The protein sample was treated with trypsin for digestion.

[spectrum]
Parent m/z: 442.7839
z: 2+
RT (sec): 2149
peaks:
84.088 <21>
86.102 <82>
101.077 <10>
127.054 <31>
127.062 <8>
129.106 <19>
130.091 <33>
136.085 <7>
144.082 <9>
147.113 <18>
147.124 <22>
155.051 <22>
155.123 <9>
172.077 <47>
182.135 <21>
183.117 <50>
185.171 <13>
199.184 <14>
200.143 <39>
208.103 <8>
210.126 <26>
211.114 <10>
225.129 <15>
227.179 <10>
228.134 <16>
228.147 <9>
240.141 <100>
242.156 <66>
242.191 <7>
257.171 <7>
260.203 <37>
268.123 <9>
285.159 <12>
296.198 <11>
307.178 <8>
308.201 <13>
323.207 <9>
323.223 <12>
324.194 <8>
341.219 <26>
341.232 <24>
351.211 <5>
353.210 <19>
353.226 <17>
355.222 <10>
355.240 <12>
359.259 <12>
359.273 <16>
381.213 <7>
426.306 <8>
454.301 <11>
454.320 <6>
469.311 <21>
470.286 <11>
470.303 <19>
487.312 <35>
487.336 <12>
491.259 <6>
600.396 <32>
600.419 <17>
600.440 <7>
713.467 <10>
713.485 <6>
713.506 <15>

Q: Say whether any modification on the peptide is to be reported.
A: No, none.

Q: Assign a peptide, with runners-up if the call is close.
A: {"GNLLQVIK": 0.99}

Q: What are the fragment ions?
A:
  129.106 y1-H2O
  130.091 y1-NH3
  144.082 a2
  147.113 y1
  155.051 b2-NH3
  172.077 b2
  242.191 y2-H2O
  257.171 a3
  260.203 y2
  268.123 b3-NH3
  285.159 b3
  341.219 internal NLL
  355.240 internal LLQ
  359.259 y3
  381.213 b4-NH3
  454.301 internal LLQV
  469.311 y4-H2O
  470.303 y4-NH3
  487.312 y4
  600.419 y5
  713.485 y6

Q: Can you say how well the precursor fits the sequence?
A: The theoretical m/z is 442.7818, which gives an error of +4.7 ppm.